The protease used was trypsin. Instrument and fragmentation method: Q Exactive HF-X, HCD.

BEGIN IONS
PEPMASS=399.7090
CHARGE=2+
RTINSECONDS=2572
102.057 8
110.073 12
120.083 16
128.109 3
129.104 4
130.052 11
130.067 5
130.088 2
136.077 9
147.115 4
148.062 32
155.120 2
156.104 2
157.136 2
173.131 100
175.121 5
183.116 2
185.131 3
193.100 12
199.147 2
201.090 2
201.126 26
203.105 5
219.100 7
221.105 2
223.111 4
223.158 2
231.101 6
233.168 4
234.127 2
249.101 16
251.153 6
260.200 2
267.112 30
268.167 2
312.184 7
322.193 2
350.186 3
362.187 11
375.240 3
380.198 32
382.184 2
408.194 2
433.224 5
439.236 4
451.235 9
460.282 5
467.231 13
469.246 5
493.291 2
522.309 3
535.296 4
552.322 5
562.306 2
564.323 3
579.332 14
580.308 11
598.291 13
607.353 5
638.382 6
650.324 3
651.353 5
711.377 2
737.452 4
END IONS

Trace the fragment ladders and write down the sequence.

Since the precursor at m/z 399.7090 has charge 2+, its neutral mass is 797.403 Da.

In the y series, reading runs from the C-terminus and begins at water plus a proton (19.018):
y1 148.062: +129.044 = E
y2 219.100: +71.038 = A
y4 469.246: +250.146 = a gap that could be H + L/I
y5 598.291: +129.045 = E
y6 711.377: +113.086 = L/I
Intact peptide (MH+) less the final y ion: 87.03 = S

b fragments, read from the N-terminus, starting with one proton (1.007):
b2 201.126: +200.119 = a gap that could be L/I + S, or T + V
b4 467.231: +266.105 = a gap that could be E + H
b6 651.353: +184.122 = a gap that could be A + L/I
Last b ion to MH+ minus water: 129.05 = E

Across the two ladders, b 467.231 to the complement of y 469.246: 137.06 = H
Across the two ladders, b 467.231 to the complement of y 219.100: 113.09 = L/I

The peptide that matches is SLEHLAE, with a calculated mass of 797.392 Da. Note that the steps do not separate L from I.

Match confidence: 0.99
What each peak is: 148.062 -> y1 | 219.100 -> y2 | 469.246 -> y4 | 598.291 -> y5 | 711.377 -> y6 | 201.126 -> b2 | 467.231 -> b4 | 651.353 -> b6 | 130.052 -> y1-H2O | 201.090 -> y2-H2O | 451.235 -> y4-H2O | 183.116 -> b2-H2O | 562.306 -> b5-H2O | 173.131 -> a2 | 439.236 -> a4 | 157.136 -> internal-LA-CO | 185.131 -> internal-LA | 223.158 -> internal-HL-CO | 249.101 -> internal-EH-H2O | 251.153 -> internal-HL | 267.112 -> internal-EH | 322.193 -> internal-HLA | 362.187 -> internal-LEH-H2O | 380.198 -> internal-LEH | 102.057 -> immonium E | 110.073 -> immonium H